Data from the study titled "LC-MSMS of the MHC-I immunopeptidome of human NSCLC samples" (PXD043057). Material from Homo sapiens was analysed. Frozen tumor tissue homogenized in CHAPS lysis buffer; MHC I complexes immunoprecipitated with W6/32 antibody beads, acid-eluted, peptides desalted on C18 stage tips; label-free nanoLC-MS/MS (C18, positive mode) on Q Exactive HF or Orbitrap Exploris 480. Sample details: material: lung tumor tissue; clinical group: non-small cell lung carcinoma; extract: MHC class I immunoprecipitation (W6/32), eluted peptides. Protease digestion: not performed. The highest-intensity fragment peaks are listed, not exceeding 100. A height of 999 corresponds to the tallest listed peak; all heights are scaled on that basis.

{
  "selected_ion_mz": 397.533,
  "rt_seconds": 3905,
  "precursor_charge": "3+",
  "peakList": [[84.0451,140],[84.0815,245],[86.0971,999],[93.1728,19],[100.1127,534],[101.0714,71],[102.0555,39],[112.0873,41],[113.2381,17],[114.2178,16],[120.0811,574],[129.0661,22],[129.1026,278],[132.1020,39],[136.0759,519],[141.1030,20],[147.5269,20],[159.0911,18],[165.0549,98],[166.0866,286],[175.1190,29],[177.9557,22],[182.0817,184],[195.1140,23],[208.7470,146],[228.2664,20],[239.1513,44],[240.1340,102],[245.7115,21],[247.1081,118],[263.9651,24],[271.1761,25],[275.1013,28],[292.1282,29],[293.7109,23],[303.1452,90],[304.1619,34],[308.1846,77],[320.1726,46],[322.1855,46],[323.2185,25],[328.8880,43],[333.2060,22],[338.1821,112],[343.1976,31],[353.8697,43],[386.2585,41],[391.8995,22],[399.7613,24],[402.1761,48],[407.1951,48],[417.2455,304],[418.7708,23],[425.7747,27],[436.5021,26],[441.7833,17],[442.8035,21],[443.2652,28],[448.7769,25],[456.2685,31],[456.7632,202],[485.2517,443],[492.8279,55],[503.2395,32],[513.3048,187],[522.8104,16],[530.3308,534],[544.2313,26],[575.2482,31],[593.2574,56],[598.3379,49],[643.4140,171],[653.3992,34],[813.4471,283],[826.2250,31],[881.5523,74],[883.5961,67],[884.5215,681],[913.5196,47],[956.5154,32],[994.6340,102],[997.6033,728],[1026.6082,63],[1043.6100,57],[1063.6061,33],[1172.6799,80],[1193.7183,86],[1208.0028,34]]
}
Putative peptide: KYDEGLYRF [very strong, 99%]
Modifications: none; Calculated mass: 1189.5768 Da; Matched intensity: 34%; Bond coverage: 5 of 8; From protein: DNA cross-link repair 1A protein (DCLRE1A, Q6PJP8); Species: Homo sapiens
Peaks accounted for: 84.0451 [imm E-H2O] | 84.0815 [imm K-NH3] | 86.0971 [imm L/I] | 102.0555 [imm E] | 112.0873 [imm R-NH3] | 120.0811 [imm F] | 136.0759 [imm Y] | 166.0866 [y(1)+] | 322.1855 [y(2)+] | 407.1951 [b(3)+] | 485.2517 [y(3)+] | 575.2482 [b(5)-H2O+] | 593.2574 [b(5)+] | 598.3379 [y(4)+]